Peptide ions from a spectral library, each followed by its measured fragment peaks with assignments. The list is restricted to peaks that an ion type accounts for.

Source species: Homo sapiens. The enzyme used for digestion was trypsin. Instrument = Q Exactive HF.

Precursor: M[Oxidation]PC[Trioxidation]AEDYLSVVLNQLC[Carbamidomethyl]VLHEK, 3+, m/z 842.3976
181.096[26] b2-CH4SO
183.113[18] internal-LS-H2O
185.165[20] internal-VL-CO
187.107[17] internal-SV
201.124[14] internal-LS
213.160[14] internal-VL
243.106[15] internal-NQ
245.096[18] b2
251.151[15] internal-LH
276.154[21] y2
286.175[14] internal-SVV
356.192[18] internal-LNQ
396.087[25] b3
413.214[49] y3
467.123[16] b4
526.297[47] y4
596.164[17] b5
693.181[31] b6-H2O
711.192[100] b6
769.916[12] y13 2+
785.392[52] y6
846.266[18] a7
874.257[45] b7
898.480[58] y7
987.339[18] b8
1009.505[19] y8-NH3
1140.587[77] y9
1236.639[15] y10-NH3
1253.660[59] y10
1352.723[31] y11
Estimated confidence: very likely